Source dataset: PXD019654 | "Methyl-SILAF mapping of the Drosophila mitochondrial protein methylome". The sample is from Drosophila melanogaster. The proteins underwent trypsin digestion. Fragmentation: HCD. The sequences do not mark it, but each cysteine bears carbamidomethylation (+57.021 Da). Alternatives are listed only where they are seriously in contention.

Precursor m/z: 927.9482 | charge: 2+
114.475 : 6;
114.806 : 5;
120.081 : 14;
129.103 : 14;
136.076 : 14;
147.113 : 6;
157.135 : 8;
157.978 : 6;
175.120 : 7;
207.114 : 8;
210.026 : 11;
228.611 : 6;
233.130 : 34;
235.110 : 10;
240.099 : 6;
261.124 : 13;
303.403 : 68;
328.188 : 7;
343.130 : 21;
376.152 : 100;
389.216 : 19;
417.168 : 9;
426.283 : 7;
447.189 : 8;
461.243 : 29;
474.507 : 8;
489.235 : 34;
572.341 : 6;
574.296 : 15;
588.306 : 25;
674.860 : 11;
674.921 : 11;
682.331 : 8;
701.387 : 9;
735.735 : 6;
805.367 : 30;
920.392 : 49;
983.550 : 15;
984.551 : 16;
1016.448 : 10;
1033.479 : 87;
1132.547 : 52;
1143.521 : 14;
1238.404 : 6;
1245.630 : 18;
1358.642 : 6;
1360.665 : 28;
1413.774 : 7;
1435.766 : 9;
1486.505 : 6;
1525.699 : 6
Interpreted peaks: y1 147.113; y4 389.216; y6 574.296; y8 805.367; y9 920.392; y10 1033.479; y11 1132.547; y12 1245.630; y13 1360.665; b2 235.110; y1-H2O 129.103; y10-NH3 1016.448; a2 207.114; internal DIV 328.188; internal PYD 376.152; internal APYD 447.189; internal PYDI 489.235; internal PYDIV 588.306; internal PYDIVL 701.387; immonium Y 136.076
Suggested sequence: YAPYDIVLDCAGQGGQK - 90%
Modified residues: only the fixed ones
Formula: C81H123N21O27S
Precursor error: +10.8 ppm
Matched intensity: 58%
Backbone bonds with an ion: 10 of 16
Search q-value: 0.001
From protein: NAD(P)H oxidoreductase RTN4IP1, mitochondrial (Rtn4ip1, Q8IPZ3)
Residues: 281-297
Observed mass: 1853.882 Da
Stretches of unproven order: Y1-A2, P3-Y4, C10-A11, G12-Q13, G14-Q16